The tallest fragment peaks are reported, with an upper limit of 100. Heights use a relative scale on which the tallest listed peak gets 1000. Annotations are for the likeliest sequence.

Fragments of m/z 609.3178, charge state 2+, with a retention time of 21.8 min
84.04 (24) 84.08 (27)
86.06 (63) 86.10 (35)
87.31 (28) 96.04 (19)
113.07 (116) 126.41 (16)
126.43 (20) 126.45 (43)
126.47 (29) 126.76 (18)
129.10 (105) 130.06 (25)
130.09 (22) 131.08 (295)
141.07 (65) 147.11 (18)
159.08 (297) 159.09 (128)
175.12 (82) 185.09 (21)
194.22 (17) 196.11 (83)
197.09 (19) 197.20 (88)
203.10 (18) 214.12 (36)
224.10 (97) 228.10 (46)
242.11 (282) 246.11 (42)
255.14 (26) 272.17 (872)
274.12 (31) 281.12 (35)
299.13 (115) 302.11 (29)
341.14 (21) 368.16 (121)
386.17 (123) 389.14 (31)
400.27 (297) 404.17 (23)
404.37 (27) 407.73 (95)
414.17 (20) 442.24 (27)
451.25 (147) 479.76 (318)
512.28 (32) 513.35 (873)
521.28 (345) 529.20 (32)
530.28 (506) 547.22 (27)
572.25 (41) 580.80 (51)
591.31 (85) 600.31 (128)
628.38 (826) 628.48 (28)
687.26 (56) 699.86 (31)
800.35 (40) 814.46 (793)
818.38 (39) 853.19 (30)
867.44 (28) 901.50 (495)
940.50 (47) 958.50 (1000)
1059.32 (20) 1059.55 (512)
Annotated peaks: 175.12: y(1) | 272.17: y(2) | 400.27: y(3) | 513.35: y(4) | 628.38: y(5) | 814.46: y(6) | 407.73: y(6)++ | 901.50: y(7) | 451.25: y(7)++ | 958.50: y(8) | 479.76: y(8)++ | 1059.55: y(9) | 530.28: y(9)++ | 580.80: y(10)++ | 159.08: b(2) | 404.17: b(5) | 818.38: b(8) | 255.14: y(2)-NH3 | 442.24: y(7)-H2O++ | 940.50: y(8)-H2O | 521.28: y(9)-H2O++ | 141.07: b(2)-H2O | 242.11: b(3)-H2O | 299.13: b(4)-H2O | 386.17: b(5)-H2O | 572.25: b(6)-H2O | 800.35: b(8)-H2O | 131.08: a(2) | 600.31: p-H2O++ | 185.09: int TT-H2O | 203.10: int TT | 228.10: int TGS-H2O | 246.11: int TGS | 274.12: int SW | 302.11: int WD | 389.14: int SWD | 84.08: K-NH3 immonium | 86.10: L/I immonium | 159.09: W immonium
Match: GTTGSWDLKPR
Est. probability: 0.99
Modified residues: none | Chemical formula: C53H84N16O17 | Calculated monoisotopic mass: 1216.6200 Da | Matched intensity: 86% | Bond coverage: 10 of 10

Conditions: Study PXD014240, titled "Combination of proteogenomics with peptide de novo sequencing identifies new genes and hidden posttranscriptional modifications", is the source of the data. Taxon: Sordaria macrospora. The protease here was trypsin.